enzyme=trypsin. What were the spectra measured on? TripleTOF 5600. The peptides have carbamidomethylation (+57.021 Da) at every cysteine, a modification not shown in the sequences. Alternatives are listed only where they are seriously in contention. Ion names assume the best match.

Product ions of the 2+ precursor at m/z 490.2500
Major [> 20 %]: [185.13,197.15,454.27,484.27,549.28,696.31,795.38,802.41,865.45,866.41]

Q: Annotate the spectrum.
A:
549.28	y4
696.31	y5
795.38	y6
866.41	y7
185.13	b2
802.41	y7-64

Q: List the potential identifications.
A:
* IAVM[Oxidation]WSEK, 0.99

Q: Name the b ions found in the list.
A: b2.

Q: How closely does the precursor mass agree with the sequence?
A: Since the calculated m/z is 490.2495, the error works out to +1.0 ppm.

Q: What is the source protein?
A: Inhibitor of vertebrate lysozyme (ivy, P0AD60), residues 95 to 102; number of other genes with the same peptide: 1.

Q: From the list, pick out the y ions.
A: y4, y5, y6 and y7.